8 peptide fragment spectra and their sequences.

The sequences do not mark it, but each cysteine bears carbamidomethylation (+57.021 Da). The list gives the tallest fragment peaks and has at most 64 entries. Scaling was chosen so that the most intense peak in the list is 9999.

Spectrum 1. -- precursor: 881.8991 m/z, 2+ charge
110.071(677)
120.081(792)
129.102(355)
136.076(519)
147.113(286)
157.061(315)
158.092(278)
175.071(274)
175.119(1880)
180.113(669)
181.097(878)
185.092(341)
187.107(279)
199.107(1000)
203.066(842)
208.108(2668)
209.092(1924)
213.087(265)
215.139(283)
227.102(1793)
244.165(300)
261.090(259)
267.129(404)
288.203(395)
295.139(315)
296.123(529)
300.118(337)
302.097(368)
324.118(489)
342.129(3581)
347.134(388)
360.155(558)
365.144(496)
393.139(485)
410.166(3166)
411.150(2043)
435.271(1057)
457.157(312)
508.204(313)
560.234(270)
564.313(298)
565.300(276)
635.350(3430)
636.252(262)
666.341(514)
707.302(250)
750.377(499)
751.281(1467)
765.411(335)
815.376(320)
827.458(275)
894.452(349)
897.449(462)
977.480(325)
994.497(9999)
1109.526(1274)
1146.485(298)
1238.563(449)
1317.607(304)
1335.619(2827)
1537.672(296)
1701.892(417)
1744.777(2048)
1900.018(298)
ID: QPSDPEDPFDAEFLR
Confidence: near certain
Also possible: none
Molecular formula: C78H111N19O28 | Monoisotopic mass: 1761.7846 Da | Share of listed intensity explained: 79% | Neutral mass: 1761.784 Da
What each peak is: {"994.50": "y8", "342.13": "internal DPE", "635.35": "y5", "410.17": "b4-H2O", "1335.62": "y11", "208.11": "b2-H2O", "411.15": "b4-NH3", "209.09": "b2-NH3", "175.12": "y1", "227.10": "internal PE", "751.28": "b7-H2O", "1109.53": "y9", "435.27": "y3", "199.11": "internal PE-CO", "203.07": "internal SD", "120.08": "immonium F", "360.16": "internal DPF", "296.12": "b3-NH3", "750.38": "y6", "324.12": "internal DPE-H2O", "897.45": "y7", "1238.56": "y10", "288.20": "y2", "185.09": "internal PS", "300.12": "internal PSD", "977.48": "y8-NH3", "295.14": "b3-H2O", "508.20": "b5-NH3", "457.16": "internal DPED", "1317.61": "y11-H2O", "564.31": "y4", "1537.67": "y13", "158.09": "y1-NH3", "175.07": "internal SD-CO", "560.23": "internal PFDAE", "213.09": "internal DP", "707.30": "internal PFDAEF"}

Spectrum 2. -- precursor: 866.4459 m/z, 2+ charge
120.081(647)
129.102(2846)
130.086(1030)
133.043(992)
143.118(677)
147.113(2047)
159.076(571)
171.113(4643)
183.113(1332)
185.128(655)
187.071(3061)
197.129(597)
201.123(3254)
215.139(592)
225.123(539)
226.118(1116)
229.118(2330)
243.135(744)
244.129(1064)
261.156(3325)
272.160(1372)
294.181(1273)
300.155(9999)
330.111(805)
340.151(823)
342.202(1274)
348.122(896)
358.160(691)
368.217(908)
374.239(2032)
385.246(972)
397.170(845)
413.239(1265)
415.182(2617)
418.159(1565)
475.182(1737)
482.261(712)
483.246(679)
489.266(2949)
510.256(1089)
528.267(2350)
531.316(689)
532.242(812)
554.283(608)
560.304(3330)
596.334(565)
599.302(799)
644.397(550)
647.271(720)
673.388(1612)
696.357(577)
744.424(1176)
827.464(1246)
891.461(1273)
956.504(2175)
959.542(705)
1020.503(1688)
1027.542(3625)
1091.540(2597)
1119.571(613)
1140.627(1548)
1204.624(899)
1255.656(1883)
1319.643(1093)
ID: LGELDLAEM(+15.99)ALADLNK
Confidence: near certain
Also possible: none
Molecular formula: C74H126N18O27S | Monoisotopic mass: 1730.8761 Da | Share of listed intensity explained: 81% | Neutral mass: 1730.877 Da
What each peak is: {"300.16": "b3", "171.11": "b2", "1027.54": "y10-CH4SO", "560.30": "y5", "261.16": "y2", "201.12": "internal LD-CO", "187.07": "internal GE", "489.27": "y4", "129.10": "y1-H2O", "415.18": "internal GELD", "1091.54": "y10", "528.27": "b5", "229.12": "internal LD", "956.50": "y9-CH4SO", "147.11": "y1", "374.24": "y3", "1255.66": "y12-CH4SO", "1020.50": "y9", "673.39": "y6", "1140.63": "y11-CH4SO", "272.16": "a3", "342.20": "internal LDL", "891.46": "y8", "413.24": "b4", "827.46": "y8-CH4SO", "744.42": "y7", "1319.64": "y12", "510.26": "b5-H2O", "244.13": "y2-NH3", "130.09": "y1-NH3", "385.25": "a4", "1204.62": "y11", "348.12": "internal AEM(+15.99)", "340.15": "internal ELD-H2O", "330.11": "internal AEM(+15.99)-H2O", "243.14": "internal EL", "358.16": "internal ELD", "143.12": "a2", "185.13": "internal LA", "215.14": "internal EL-CO", "159.08": "internal GE-CO", "225.12": "internal EL-H2O"}

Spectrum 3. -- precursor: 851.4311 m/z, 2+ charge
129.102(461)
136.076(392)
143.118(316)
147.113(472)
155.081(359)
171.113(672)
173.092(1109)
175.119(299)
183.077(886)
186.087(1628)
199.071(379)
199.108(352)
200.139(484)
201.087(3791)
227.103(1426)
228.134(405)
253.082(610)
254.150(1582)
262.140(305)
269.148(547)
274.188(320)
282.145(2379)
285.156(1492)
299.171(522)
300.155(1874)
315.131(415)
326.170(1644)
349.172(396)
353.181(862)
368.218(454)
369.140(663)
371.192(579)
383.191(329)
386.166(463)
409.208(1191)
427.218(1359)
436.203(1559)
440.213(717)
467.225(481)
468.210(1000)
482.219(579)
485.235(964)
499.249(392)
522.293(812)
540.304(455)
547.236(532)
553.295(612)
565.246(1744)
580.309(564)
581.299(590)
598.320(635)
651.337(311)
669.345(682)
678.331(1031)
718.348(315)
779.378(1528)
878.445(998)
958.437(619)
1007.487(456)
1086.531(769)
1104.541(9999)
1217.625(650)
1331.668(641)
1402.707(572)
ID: EAVANIPEVTIESSDK
Confidence: near certain
Also possible: none
Molecular formula: C72H120N18O29 | Monoisotopic mass: 1700.8469 Da | Share of listed intensity explained: 80% | Taxon: Spodoptera frugiperda | Neutral mass: 1700.848 Da
What each peak is: {"1104.54": "y10", "201.09": "b2", "282.15": "b3-H2O", "300.16": "b3", "565.25": "y5", "326.17": "internal PEV", "186.09": "internal AN", "436.20": "y4", "779.38": "y7", "285.16": "internal VAN", "227.10": "internal PE", "427.22": "internal PEVT", "173.09": "a2", "678.33": "y6", "468.21": "b5-NH3", "878.45": "y8", "485.24": "b5", "183.08": "b2-H2O", "353.18": "b4-H2O", "1086.53": "y10-H2O", "669.35": "internal PEVTIE", "171.11": "internal AV", "1217.63": "y11", "1331.67": "y12", "598.32": "b6", "581.30": "b6-NH3", "371.19": "b4", "1402.71": "y13", "580.31": "b6-H2O", "547.24": "y5-H2O", "299.17": "internal ANI", "200.14": "internal NI-CO", "467.23": "b5-H2O", "147.11": "y1", "129.10": "y1-H2O", "1007.49": "y9", "540.30": "internal PEVTI", "228.13": "internal NI", "349.17": "y3", "199.11": "internal PE-CO", "143.12": "internal AV-CO", "262.14": "y2"}

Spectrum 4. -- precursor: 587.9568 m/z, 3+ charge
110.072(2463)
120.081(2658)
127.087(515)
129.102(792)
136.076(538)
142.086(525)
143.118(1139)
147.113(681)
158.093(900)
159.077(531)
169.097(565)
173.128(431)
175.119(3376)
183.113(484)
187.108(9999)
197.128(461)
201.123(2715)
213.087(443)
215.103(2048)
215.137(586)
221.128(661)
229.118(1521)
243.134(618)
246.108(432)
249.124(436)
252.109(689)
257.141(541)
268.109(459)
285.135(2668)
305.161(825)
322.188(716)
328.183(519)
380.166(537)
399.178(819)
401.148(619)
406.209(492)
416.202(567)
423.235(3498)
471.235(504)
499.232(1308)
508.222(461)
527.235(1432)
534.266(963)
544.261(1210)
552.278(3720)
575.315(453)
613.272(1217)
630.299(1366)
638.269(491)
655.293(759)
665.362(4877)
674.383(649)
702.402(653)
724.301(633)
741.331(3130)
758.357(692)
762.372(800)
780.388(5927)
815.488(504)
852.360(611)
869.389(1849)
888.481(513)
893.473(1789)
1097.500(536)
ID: DVFHNQQLDLETFR
Confidence: near certain
Also possible: none
Molecular formula: C78H116N22O25 | Monoisotopic mass: 1760.8482 Da | Share of listed intensity explained: 80% | Neutral mass: 1760.849 Da
What each peak is: {"187.11": "a2", "780.39": "y6", "665.36": "y5", "552.28": "y4", "423.24": "y3", "175.12": "y1", "741.33": "b6", "201.12": "internal LD-CO", "285.14": "internal FH", "120.08": "immonium F", "110.07": "immonium H", "215.10": "b2", "869.39": "b7", "893.47": "y7", "229.12": "internal LD", "527.24": "internal FHNQ", "499.23": "b4", "613.27": "b5", "534.27": "y4-H2O", "158.09": "y1-NH3", "305.16": "y2-NH3", "399.18": "internal FHN", "762.37": "y6-H2O", "322.19": "y2", "252.11": "internal HN", "221.13": "internal TF-CO", "724.30": "b6-NH3", "243.13": "internal LE", "852.36": "b7-NH3", "215.14": "internal LE-CO", "257.14": "internal FH-CO", "380.17": "internal HNQ", "1097.50": "b9", "471.24": "a4", "406.21": "y3-NH3", "249.12": "internal TF"}

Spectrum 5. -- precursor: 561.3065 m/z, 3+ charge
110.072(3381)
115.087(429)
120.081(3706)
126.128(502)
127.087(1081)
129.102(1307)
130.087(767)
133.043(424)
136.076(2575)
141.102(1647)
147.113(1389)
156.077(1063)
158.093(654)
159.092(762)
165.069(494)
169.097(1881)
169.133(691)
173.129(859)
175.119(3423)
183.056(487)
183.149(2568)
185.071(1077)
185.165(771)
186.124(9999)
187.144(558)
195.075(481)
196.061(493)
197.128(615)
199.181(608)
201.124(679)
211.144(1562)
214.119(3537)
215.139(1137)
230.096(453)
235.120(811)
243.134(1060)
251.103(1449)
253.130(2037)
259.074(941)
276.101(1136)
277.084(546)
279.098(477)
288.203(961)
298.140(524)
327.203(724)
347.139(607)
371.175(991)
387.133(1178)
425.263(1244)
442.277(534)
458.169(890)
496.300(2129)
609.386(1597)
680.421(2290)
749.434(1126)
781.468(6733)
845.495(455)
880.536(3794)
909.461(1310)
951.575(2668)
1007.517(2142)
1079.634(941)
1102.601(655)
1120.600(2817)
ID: NVIEM(+15.99)QAVTALAHLR
Confidence: near certain
Also possible: none
Molecular formula: C72H124N22O22S | Monoisotopic mass: 1680.8981 Da | Share of listed intensity explained: 53% | Neutral mass: 1680.898 Da
What each peak is: {"186.12": "a2", "781.47": "y7", "880.54": "y8", "214.12": "b2", "175.12": "y1", "110.07": "immonium H", "951.58": "y9", "680.42": "y6", "496.30": "y4", "609.39": "y5", "425.26": "y3", "215.14": "internal IE-CO", "276.10": "internal M(+15.99)Q", "243.13": "internal IE", "288.20": "y2", "259.07": "internal EM(+15.99)-H2O", "1079.63": "y10", "173.13": "internal VT-CO", "327.20": "b3", "201.12": "internal VT", "158.09": "y1-NH3", "347.14": "internal M(+15.99)QA", "277.08": "internal EM(+15.99)"}

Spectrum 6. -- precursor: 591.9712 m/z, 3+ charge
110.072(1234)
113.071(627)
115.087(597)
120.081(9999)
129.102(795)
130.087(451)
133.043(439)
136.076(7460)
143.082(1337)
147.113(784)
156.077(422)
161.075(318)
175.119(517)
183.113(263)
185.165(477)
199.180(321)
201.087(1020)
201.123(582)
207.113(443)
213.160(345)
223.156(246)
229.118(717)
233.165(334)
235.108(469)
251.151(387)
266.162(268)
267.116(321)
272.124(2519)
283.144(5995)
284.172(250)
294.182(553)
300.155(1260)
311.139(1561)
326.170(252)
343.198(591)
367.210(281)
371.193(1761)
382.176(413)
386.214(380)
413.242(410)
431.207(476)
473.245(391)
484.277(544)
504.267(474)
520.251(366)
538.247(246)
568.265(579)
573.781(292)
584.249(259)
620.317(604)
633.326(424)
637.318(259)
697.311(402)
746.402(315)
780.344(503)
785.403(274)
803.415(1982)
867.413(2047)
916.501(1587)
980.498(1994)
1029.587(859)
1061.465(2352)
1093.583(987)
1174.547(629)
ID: FYAAEVILGLEHM(+15.99)HK
Confidence: near certain
Also possible: none
Molecular formula: C82H124N20O22S | Monoisotopic mass: 1772.8920 Da | Share of listed intensity explained: 80% | Neutral mass: 1772.892 Da
What each peak is: {"120.08": "immonium F", "136.08": "immonium Y", "283.14": "a2", "272.12": "internal AAE", "867.41": "y7", "980.50": "y8", "803.42": "y7-CH4SO", "371.19": "internal AAEV", "916.50": "y8-CH4SO", "311.14": "b2", "143.08": "internal AA", "300.16": "internal AEV", "110.07": "immonium H", "201.09": "internal AE", "1093.58": "y9", "1029.59": "y9-CH4SO", "129.10": "y1-H2O", "147.11": "y1", "229.12": "internal EV", "115.09": "internal AA-CO", "201.12": "internal EV-CO", "568.27": "y4", "185.17": "internal VI-CO", "431.21": "y3", "504.27": "y4-CH4SO", "235.11": "internal YA", "130.09": "y1-NH3", "207.11": "internal YA-CO", "382.18": "b3", "413.24": "internal AEVI", "697.31": "y5", "213.16": "internal VI", "367.21": "y3-CH4SO", "266.16": "y2-H2O", "284.17": "y2"}

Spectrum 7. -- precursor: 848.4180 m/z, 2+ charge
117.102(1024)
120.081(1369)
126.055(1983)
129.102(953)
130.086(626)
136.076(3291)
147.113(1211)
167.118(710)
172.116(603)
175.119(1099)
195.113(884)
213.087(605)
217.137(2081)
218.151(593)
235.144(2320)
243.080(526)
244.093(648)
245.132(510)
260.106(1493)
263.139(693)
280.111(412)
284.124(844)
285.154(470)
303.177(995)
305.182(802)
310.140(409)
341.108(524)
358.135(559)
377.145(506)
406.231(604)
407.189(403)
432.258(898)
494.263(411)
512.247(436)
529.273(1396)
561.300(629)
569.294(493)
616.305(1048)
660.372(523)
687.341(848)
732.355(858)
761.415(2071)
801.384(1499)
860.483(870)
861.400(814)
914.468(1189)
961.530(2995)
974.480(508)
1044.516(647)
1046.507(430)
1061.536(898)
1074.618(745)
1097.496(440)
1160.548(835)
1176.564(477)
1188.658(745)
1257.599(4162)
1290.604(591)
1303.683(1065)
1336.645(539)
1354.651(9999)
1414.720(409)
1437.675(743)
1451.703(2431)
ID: MIPPPDAIEYYTSAK
Confidence: near certain
Also possible: none
Molecular formula: C78H118N16O24S | Monoisotopic mass: 1694.8226 Da | Share of listed intensity explained: 50% | Taxon: Spodoptera frugiperda | Neutral mass: 1694.821 Da
What each peak is: {"1354.65": "y12", "1257.60": "y11", "136.08": "immonium Y", "1451.70": "y13", "217.14": "a2", "147.11": "y1", "129.10": "y1-H2O", "195.11": "internal PP", "732.36": "y6", "284.12": "internal PDA", "1160.55": "y10", "861.40": "y7", "305.18": "y3", "167.12": "internal PP-CO", "130.09": "y1-NH3", "213.09": "internal PD", "406.23": "y4", "218.15": "y2", "1290.60": "b11", "1336.65": "y12-H2O", "245.13": "b2", "974.48": "y8", "569.29": "y5", "494.26": "internal PPDAI", "310.14": "internal PPD", "407.19": "internal PPPD"}

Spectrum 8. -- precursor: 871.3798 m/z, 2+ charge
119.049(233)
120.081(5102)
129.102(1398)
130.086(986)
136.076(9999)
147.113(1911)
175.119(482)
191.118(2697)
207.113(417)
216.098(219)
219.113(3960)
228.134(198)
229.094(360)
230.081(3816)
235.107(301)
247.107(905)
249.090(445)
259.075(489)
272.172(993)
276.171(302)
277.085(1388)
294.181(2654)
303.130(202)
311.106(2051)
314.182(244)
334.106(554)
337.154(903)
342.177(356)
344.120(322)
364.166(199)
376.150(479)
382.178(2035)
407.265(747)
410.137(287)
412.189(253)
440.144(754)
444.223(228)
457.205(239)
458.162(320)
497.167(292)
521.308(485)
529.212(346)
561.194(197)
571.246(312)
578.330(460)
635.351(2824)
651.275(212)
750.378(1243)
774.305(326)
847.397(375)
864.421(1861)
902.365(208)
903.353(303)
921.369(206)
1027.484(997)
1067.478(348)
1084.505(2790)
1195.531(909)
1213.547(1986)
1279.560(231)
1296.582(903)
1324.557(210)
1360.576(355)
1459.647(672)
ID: FAYM(+15.99)EGYNDGGNLFK
Confidence: near certain
Also possible: none
Molecular formula: C79H108N18O25S | Monoisotopic mass: 1740.7454 Da | Share of listed intensity explained: 82% | Neutral mass: 1740.745 Da
What each peak is: {"136.08": "immonium Y", "120.08": "immonium F", "219.11": "b2", "635.35": "y6", "1084.51": "y10", "191.12": "a2", "294.18": "y2", "311.11": "internal YM(+15.99)", "382.18": "b3", "1213.55": "y11", "147.11": "y1", "864.42": "y8", "129.10": "y1-H2O", "277.09": "internal M(+15.99)E", "750.38": "y7", "1027.48": "y9", "130.09": "y1-NH3", "1195.53": "y11-H2O", "1296.58": "y12-CH4SO", "407.27": "y3", "1459.65": "y13-CH4SO", "334.11": "internal M(+15.99)EG", "259.08": "internal M(+15.99)E-H2O", "521.31": "y4", "578.33": "y5", "249.09": "internal M(+15.99)E-CO", "207.11": "internal AY-CO", "847.40": "y8-NH3", "229.09": "internal GGN", "342.18": "internal GGNL", "1360.58": "y12", "1067.48": "y10-NH3", "529.21": "b4", "344.12": "internal NDGG", "276.17": "y2-H2O", "235.11": "internal AY", "497.17": "internal YM(+15.99)EG", "651.28": "b6-CH4SO", "364.17": "b3-H2O", "228.13": "internal NL"}

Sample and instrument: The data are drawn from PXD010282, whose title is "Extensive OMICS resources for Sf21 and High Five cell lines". Organisms in this study: Spodoptera frugiperda and Trichoplusia ni. Proteins were proteolysed with trypsin. Fragments with a clear isotope pattern were recalculated as singly charged ions.